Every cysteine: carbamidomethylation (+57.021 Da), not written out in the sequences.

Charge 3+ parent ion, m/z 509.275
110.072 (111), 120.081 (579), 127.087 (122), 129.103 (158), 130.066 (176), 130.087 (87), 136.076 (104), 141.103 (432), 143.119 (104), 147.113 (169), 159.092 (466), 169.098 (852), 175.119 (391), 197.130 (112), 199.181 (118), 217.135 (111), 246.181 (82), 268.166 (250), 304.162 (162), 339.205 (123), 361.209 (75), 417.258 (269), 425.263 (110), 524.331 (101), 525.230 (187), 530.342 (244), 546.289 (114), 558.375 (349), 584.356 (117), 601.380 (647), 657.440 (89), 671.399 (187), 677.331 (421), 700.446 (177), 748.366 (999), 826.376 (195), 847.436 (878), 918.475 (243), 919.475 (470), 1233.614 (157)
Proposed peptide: QLGEDPWVAIAK[+43.0058]R
Assignment confidence: uncertain, 40%
Could also be: other [uncertain, 60%]
Measured neutral mass: 1524.803 Da
Identified fragments:
- immonium W, 159.092
- y1+, 175.119
- y3+, 417.258
- b5-H2O+, 525.230
- y4+, 530.342
- y5-NH3+, 584.356
- y5+, 601.380
- y6+, 700.446
- b7+, 826.376

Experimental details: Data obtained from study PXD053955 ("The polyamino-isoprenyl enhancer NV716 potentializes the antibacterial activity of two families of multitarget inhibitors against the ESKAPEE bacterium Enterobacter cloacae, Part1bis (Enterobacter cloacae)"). Species sampled: Enterobacter cloacae. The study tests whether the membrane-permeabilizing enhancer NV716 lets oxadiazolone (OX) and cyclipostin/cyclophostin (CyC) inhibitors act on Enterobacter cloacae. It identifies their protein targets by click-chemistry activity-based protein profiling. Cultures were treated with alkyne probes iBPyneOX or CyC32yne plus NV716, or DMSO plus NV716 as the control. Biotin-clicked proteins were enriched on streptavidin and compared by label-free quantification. Sample details: strain: ATCC 23355; material: cell lysate; extract: streptavidin enrichment of click-labelled proteins. Digestion: trypsin. Source instrument: Q Exactive Plus. Fragment m/z values are singly charged equivalents where a charge could be assigned, and as recorded otherwise.